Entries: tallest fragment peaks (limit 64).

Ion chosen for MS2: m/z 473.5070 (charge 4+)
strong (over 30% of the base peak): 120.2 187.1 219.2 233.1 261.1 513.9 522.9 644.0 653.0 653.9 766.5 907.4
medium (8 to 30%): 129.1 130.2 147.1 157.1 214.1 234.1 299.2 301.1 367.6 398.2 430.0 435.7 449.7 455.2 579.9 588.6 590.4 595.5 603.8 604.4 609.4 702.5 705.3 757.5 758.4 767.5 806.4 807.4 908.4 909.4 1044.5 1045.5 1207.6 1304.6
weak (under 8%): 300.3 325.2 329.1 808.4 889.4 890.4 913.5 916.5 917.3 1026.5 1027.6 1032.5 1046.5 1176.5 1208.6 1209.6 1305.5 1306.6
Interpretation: IFVGGLPYHTTDSSLRK (almost certain, 99%)
Modifications: none
Monoisotopic mass: 1889.9999 Da
Mass error: -0.6 ppm
Share of listed intensity explained: 65%
Bonds covered: 10 of 16
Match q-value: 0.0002
Residues the ladder does not order: I1-F2, G4-L6, S13-R16
Assigned peaks: 147.1 is y(1); 590.4 is y(5); 705.3 is y(6); 806.4 is y(7); 907.4 is y(8); 1044.5 is y(9); 522.9 is y(9)²⁺; 1207.6 is y(10); 604.4 is y(10)²⁺; 1304.6 is y(11); 653.0 is y(11)²⁺; 435.7 is y(11)³⁺; 766.5 is y(14)²⁺; 261.1 is b(2); 129.1 is y(1)-H2O; 398.2 is y(3)-H2O; 890.4 is y(8)-NH3; 1026.5 is y(9)-H2O; 513.9 is y(9)-H2O²⁺; 595.5 is y(10)-H2O²⁺; 644.0 is y(11)-H2O²⁺; 757.5 is y(14)-H2O²⁺; 233.1 is a(2); 120.2 is F immonium; 807.4 is y(7)+i; 908.4 is y(8)+i; 1027.6 is y(9)-H2O+i; 1045.5 is y(9)+i; 1208.6 is y(10)+i; 1305.5 is y(11)+i

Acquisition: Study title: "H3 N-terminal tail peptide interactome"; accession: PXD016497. The sample comes from Xenopus laevis. Conditions of this sample: material: egg extract; extract: biotinylated H3.3 N-terminal tail peptide pull-down, streptavidin beads. Proteolysis: trypsin. These are HCD spectra acquired on Orbitrap Fusion. MS2 resolution: low (0.5 m/z tolerance).